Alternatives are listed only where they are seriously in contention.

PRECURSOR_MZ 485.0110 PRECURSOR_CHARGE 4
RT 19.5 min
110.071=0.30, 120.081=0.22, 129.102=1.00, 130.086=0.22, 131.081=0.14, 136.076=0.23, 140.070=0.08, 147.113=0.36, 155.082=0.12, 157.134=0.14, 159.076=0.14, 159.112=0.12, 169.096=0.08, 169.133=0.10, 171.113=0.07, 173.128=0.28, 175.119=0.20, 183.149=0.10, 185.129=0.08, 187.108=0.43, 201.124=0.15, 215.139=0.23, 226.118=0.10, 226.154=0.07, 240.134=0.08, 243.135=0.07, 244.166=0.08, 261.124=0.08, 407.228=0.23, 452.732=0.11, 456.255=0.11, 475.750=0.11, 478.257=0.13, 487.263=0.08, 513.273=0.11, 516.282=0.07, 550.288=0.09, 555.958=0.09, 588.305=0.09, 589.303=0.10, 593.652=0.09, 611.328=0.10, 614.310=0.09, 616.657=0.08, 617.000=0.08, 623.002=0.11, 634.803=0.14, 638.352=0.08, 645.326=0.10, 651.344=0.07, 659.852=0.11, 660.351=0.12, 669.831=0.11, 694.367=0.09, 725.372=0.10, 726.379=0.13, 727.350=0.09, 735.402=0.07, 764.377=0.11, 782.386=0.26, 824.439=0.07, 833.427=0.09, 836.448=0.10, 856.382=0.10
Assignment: ASLTNHQVIHTAEKPYK
Estimated probability: 0.90
Mods: none
Calculated monoisotopic mass: 1936.0167 Da
Intensity explained: 38%
Observed mass: 1936.015 Da
Annotated peaks: {"110.071": "imm(H)", "129.102": "y1-H2O+", "130.086": "y1-NH3+", "131.081": "a2+", "136.076": "imm(Y)", "147.113": "y1+", "159.076": "b2+", "244.166": "a3+", "407.228": "y3+", "478.257": "y8-H2O++", "487.263": "y8++", "555.958": "y14+++", "593.652": "y15+++", "735.402": "y6+", "824.439": "y14-H2O++", "833.427": "y14++", "836.448": "y7+"}

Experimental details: The sample: run type: standard. The data were collected using HCD fragmentation. The peptides are synthetic standards.